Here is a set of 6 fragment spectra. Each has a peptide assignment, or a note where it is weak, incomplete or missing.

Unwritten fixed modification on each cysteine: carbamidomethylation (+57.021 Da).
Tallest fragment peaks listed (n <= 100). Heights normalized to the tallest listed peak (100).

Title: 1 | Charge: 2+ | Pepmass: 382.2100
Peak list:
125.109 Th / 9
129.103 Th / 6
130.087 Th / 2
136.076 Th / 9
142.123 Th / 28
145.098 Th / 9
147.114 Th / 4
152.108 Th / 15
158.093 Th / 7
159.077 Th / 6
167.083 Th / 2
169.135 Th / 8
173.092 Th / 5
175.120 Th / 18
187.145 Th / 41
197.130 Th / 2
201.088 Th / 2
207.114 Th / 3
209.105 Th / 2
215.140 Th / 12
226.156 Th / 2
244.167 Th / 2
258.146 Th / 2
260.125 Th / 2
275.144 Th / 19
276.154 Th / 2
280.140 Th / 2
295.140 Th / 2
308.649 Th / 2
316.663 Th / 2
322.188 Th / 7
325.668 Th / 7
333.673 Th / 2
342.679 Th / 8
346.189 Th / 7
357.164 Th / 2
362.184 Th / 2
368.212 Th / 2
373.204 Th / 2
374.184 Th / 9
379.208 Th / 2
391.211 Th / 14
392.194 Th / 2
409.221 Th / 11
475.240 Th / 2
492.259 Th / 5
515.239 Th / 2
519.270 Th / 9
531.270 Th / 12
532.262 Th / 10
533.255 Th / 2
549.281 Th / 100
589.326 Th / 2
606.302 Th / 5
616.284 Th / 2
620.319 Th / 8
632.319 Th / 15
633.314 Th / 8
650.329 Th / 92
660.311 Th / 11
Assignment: no reliable match

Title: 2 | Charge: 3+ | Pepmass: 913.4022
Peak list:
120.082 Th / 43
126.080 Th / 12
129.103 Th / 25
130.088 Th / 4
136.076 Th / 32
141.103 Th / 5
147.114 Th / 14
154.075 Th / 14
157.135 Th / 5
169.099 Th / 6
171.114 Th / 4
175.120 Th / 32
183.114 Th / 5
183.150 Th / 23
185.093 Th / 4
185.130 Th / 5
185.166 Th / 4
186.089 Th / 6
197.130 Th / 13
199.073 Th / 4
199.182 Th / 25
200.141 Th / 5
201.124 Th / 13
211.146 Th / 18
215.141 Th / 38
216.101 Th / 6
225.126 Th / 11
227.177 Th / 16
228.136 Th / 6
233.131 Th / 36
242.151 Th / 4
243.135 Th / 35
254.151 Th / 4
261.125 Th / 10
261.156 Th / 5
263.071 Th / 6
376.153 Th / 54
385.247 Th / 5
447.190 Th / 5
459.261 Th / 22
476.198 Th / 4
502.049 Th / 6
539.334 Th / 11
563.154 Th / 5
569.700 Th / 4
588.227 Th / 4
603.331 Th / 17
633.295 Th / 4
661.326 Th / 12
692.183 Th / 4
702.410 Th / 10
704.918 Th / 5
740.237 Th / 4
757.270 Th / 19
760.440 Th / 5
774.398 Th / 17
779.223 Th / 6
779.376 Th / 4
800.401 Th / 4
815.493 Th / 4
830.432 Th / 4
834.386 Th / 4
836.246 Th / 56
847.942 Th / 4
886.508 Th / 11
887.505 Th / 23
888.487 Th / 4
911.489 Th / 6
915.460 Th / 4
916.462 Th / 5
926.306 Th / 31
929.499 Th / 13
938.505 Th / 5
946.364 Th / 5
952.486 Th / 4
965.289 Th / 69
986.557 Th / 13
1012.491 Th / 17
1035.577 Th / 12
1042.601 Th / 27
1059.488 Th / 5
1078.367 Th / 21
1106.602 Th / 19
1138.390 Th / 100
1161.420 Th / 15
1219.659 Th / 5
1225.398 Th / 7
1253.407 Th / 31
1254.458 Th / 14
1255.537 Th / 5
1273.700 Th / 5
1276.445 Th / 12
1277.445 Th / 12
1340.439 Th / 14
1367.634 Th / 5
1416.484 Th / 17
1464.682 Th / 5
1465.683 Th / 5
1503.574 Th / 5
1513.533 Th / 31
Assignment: none found

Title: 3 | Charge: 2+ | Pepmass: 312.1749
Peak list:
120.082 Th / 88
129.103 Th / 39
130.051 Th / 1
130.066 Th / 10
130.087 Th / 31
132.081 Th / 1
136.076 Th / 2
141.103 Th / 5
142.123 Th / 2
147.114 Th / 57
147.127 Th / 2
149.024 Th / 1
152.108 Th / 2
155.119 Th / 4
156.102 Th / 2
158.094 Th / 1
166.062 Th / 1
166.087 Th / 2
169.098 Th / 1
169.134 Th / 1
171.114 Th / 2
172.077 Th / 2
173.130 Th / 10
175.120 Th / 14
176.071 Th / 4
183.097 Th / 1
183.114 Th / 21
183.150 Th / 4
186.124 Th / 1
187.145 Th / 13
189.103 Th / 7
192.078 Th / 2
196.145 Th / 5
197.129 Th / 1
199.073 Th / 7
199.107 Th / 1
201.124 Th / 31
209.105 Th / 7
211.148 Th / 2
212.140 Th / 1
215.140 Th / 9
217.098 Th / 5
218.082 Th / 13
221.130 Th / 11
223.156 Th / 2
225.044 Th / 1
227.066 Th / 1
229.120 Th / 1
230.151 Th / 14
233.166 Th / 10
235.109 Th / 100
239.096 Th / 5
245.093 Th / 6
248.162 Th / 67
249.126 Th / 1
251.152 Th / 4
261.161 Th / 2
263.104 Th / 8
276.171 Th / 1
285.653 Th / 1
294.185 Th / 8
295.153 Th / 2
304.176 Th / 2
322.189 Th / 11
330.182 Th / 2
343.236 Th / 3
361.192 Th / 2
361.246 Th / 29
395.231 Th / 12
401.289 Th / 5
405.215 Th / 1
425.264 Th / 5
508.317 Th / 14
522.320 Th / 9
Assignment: no confident match

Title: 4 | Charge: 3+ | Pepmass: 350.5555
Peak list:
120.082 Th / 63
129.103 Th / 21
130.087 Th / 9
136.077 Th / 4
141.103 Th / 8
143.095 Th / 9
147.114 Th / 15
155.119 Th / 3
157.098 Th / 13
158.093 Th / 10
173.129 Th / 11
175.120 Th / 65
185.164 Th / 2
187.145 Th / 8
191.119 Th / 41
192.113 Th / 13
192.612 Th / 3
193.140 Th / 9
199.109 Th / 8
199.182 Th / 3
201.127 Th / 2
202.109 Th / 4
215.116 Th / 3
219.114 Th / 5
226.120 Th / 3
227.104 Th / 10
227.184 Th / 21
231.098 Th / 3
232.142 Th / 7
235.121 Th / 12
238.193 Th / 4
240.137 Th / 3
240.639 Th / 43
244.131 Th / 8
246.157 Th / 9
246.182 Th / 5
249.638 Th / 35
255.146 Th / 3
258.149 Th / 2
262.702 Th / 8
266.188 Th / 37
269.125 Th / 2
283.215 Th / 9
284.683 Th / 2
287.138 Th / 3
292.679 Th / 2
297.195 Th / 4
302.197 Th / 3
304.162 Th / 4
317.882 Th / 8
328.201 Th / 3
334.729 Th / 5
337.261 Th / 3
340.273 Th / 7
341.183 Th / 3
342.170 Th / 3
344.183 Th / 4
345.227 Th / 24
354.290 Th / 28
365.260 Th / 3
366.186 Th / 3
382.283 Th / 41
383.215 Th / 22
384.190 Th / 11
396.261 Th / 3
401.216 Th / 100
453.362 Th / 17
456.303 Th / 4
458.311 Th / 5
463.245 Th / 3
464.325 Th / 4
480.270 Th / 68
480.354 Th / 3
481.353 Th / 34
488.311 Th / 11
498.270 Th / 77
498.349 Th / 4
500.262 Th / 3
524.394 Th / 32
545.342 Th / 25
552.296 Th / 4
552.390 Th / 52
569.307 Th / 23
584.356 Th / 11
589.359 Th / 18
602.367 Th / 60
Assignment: none found

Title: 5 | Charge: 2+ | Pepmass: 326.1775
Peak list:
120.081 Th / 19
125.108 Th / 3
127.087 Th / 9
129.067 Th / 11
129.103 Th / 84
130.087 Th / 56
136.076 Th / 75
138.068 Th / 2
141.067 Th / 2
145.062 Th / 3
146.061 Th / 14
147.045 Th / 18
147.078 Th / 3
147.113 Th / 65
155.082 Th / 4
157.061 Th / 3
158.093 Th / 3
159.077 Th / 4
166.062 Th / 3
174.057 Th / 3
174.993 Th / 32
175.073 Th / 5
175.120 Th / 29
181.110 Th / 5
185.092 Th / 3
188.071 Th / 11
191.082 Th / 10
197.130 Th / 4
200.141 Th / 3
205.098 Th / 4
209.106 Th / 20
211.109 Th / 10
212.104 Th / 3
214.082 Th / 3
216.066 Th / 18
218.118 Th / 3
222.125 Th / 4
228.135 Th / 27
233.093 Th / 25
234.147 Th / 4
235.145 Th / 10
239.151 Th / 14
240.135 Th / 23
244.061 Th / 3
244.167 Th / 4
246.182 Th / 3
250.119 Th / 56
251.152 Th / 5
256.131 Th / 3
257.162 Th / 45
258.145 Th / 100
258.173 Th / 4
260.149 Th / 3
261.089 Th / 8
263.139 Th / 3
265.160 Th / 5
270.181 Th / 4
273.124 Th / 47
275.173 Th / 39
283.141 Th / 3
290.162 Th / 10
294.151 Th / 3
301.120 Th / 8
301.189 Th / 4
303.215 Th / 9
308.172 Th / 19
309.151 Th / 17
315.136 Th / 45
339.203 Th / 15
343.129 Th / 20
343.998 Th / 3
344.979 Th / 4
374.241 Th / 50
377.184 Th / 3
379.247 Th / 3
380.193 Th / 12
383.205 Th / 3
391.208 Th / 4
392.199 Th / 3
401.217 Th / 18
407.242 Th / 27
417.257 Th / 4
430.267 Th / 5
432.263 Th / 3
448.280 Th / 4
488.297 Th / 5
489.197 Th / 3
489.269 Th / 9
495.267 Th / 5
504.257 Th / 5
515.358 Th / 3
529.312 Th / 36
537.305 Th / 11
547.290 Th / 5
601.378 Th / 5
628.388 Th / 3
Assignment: unassigned

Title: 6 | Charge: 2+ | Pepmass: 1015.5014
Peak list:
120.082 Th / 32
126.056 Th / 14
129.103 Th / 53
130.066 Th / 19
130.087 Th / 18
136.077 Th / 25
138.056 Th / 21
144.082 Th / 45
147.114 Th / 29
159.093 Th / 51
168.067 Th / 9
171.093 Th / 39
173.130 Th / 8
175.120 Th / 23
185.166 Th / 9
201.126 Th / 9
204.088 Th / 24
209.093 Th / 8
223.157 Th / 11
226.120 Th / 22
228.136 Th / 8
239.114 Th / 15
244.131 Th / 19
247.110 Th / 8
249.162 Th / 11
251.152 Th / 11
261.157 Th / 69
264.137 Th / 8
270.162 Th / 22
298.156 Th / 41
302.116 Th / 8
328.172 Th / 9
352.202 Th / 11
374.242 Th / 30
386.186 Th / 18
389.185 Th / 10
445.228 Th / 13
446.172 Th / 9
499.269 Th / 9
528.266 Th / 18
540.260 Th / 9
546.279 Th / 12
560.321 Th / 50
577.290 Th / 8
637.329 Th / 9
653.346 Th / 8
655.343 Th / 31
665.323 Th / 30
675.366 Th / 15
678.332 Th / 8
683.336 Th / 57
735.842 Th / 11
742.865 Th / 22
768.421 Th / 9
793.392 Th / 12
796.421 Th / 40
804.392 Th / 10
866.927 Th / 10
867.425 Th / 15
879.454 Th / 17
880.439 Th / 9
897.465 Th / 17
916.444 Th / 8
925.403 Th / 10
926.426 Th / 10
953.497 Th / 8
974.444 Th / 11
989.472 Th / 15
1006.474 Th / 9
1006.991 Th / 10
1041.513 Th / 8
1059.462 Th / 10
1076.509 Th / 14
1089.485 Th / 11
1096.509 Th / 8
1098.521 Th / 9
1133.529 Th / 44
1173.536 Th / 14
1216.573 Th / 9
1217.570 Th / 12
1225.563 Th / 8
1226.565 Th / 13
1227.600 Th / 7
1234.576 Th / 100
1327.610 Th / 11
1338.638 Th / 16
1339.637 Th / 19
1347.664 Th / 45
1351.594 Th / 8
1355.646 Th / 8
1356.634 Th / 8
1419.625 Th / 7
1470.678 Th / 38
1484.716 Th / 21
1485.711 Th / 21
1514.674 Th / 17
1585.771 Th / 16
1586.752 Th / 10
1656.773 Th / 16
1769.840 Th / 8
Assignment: unknown

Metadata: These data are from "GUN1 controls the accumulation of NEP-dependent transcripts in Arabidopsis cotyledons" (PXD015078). The biological material was derived from Arabidopsis thaliana. Cleavage enzyme: trypsin. Data acquired on Q Exactive.